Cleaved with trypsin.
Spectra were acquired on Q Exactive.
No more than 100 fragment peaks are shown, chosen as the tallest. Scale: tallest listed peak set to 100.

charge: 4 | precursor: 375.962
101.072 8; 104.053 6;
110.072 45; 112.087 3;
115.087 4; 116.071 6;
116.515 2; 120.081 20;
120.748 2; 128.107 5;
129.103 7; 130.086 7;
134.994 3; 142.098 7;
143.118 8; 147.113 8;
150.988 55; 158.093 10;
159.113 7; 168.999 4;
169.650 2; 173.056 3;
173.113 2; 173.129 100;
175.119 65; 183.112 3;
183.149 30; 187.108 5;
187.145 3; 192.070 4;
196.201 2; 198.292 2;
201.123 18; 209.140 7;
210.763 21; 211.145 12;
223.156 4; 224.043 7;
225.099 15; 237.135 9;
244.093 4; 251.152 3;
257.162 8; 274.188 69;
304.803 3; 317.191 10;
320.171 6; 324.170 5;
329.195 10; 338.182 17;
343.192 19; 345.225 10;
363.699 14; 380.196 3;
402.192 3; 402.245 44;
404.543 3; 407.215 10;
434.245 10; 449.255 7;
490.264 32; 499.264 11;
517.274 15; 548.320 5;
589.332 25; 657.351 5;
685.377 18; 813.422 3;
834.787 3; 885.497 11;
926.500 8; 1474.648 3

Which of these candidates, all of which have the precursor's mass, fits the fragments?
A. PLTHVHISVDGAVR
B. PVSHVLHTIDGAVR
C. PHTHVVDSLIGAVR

A
How many b and y ions match? 11 for A, 7 for B and 5 for C.

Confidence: 0.99
Peak identities:
  175.12 y1 +R
  274.19 y2 +V
  345.23 y3 +A
  402.25 y4 +G
  517.27 y5 +D
  211.15 b2 +PL
  449.26 b4 +TH
  548.32 b5 +V
  685.38 b6 +H
  343.19 b6²⁺
  885.50 b8 +IS
  158.09 y1-NH3
  257.16 y2-NH3
  499.26 y5-H2O
  434.25 b8-H2O²⁺
  183.15 a2
  159.11 SV-CO internal
  173.06 DG internal
  173.13 IS-CO internal
  183.11 IS-H2O internal
  187.11 SV internal
  201.12 IS internal
  209.14 HV-CO internal
  223.16 HI-CO internal
  237.14 HV internal
  244.09 DGA internal
  251.15 HI internal
  320.17 THV-H2O internal
  338.18 THV internal
  110.07 imm. H
  112.09 imm. R-NH3